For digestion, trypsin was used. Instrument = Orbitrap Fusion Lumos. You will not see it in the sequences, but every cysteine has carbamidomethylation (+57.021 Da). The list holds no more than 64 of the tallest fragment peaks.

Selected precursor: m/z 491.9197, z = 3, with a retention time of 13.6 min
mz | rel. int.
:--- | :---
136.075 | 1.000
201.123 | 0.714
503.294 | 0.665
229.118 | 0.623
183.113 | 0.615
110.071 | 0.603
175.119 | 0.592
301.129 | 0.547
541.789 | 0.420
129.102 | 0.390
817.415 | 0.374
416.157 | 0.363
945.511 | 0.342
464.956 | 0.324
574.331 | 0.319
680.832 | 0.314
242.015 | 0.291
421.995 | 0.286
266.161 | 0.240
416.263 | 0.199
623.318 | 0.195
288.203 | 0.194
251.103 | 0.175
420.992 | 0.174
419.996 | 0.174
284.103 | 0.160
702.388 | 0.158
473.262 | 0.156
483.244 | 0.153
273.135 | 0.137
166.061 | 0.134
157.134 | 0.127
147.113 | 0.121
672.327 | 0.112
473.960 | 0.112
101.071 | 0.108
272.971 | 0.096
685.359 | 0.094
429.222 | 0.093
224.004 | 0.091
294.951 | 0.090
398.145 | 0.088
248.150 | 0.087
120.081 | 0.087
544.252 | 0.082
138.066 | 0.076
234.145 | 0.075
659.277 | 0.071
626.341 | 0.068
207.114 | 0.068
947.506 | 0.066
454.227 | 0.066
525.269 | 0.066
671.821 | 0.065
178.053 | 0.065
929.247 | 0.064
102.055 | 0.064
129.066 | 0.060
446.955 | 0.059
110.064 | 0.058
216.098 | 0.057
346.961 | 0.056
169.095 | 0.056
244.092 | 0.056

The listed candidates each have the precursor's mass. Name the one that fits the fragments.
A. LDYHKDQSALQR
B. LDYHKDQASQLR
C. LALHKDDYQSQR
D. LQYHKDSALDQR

Option B, LDYHKDQASQLR. How many b and y ions does each candidate match? 11 for A, 13 for B, 2 for C and 2 for D.

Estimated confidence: 99%
Peak identities: y1 175.119, y2 288.203, y3 416.263, y4 503.294, y5 574.331, y6 702.388, y7 817.415, y8 945.511, y8^2 473.262, y9^2 541.789, y10^2 623.318, y11^2 680.832, y11^3 454.227, b2 229.118, y6-17 685.359, a2 201.123, internal SQ 216.098, internal DQ 244.092, internal HK 266.161, internal YH-28 273.135, internal YH 301.129, internal DYH 416.157, internal YHK 429.222, internal DYHK 544.252, imm Q 101.071, imm H 110.071, imm Y 136.075